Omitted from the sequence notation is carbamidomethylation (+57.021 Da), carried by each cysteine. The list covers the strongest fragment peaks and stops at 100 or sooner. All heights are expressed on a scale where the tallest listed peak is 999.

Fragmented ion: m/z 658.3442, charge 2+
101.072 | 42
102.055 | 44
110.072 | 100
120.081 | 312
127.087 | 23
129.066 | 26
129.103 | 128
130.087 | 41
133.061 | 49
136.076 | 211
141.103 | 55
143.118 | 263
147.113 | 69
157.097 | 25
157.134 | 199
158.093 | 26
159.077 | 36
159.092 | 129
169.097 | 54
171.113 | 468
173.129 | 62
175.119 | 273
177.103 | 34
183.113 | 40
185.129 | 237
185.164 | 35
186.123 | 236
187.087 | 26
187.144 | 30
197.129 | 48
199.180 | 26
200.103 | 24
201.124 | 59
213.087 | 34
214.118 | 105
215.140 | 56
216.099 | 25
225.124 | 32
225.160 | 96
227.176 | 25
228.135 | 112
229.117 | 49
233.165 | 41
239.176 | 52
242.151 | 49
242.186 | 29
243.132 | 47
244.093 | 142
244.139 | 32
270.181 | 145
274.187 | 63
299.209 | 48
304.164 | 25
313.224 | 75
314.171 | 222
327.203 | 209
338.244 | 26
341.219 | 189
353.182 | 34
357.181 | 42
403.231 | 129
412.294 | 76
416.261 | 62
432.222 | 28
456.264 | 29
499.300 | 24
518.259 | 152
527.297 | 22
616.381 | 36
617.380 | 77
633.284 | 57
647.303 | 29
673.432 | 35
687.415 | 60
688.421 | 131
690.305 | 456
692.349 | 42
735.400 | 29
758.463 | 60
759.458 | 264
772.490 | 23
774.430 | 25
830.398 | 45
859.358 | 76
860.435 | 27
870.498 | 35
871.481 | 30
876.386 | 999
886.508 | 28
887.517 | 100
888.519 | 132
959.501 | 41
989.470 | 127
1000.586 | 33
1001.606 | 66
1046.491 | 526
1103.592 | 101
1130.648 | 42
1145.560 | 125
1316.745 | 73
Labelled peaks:
- y1 +R, 175.119
- y2 +E, 304.164
- y3 +V, 403.231
- y4 +D, 518.259
- y5 +D, 633.284
- y6 +G, 690.305
- y7 +W, 876.386
- y8 +I, 989.470
- y9 +G, 1046.491
- y10 +V, 1145.560
- b2 +VA, 171.113
- b3 +V, 270.181
- b4 +G, 327.203
- y1-NH3, 158.093
- y7-NH3, 859.358
- a2, 143.118
- a3, 242.186
- a4, 299.209
- VG-CO internal, 129.103
- VG internal, 157.097
- VE-CO internal, 201.124
- AVG internal, 228.135
- VE internal, 229.117
- AVGI internal, 341.219
- VGIW internal, 456.264
- immonium E, 102.055
- immonium W, 159.092
Peptide: VAVGIWGDDVER - 90%
Chemical formula: C58H90N16O19 | Theoretical neutral mass: 1314.6568 Da | Precursor error: +12.9 ppm | Bonds covered: 10 of 11 | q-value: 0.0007 | Protein: Ribonucleoside-diphosphate reductase (SMACR_07771, A0A8S8ZNK6) | Organism: Sordaria macrospora | Neutral mass: 1314.674 Da | Residues the ladder does not order: V1-A2

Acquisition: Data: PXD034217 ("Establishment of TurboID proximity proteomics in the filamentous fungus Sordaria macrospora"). Source organism: Sordaria macrospora. Mycelium ground in liquid nitrogen, lysed, SDS-denatured; biotinylated proteins enriched on Strep-Tactin Sepharose, short SDS-PAGE, in-gel trypsin digest, C18 StageTips; nanoLC C18 50 cm, Q Exactive HF, HCD, label-free quantification (MaxQuant). Experimental condition: material: mycelium; medium: Sordaria Westergaard's medium with 50 nM biotin and 40 mg/L arginine; time: 4 days growth; treatment: biotin boost 10 µM, 30 min; extract: biotin affinity purification (Strep-Tactin). The protease used was trypsin. Acquisition instrument: Q Exactive HF. Fragment m/z values are singly charged equivalents where a charge could be assigned, and as recorded otherwise.